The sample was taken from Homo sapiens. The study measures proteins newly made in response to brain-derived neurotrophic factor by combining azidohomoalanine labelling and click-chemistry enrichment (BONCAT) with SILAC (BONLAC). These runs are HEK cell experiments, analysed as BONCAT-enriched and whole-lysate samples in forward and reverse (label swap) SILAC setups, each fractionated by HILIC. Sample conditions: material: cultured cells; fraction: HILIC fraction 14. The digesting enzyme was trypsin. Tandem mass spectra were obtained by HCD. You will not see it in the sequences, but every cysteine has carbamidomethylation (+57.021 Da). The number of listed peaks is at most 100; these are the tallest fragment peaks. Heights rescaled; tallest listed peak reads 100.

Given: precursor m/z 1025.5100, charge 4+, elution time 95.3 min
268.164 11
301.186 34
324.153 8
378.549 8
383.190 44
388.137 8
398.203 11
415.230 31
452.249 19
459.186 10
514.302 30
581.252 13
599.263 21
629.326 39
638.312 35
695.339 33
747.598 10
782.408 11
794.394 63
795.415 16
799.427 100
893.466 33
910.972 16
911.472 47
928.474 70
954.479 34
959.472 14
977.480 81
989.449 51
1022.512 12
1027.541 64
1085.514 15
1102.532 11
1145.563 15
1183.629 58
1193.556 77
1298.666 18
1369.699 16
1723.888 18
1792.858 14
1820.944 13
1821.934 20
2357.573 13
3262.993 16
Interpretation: TDPGTATNHQGLPAVDSEILEMPPEKADGVVEGIDVNGPK as its M+1 isotope
Match confidence: probable
Intensity explained: 63%
Cleavages seen: 13 of 39
Protein: UBX domain-containing protein 7 (UBXN7, O94888)
Protein positions: 373-412
Organism: Homo sapiens
Stretches of unproven order: T1-L12, P13-M22, P24-K26, G29-V30, G33-I34, G38-K40
Fragment assignments:
799.427  y8
1193.556  b12
928.474  y9
1027.541  y10
1183.629  y12
911.472  y18++ isotope
383.190  PAVD internal
629.326  y6
638.312  PPEKAD internal
301.186  y3
415.230  y4
514.302  y5
1821.934  y18 isotope
452.249  PPEK internal
1298.666  y13
1723.888  y17
910.972  y18++
1369.699  y14
1792.858  b35++
1820.944  y18
398.203  y4-NH3
268.164  GLP internal
782.408  y8-NH3
324.153  PPE internal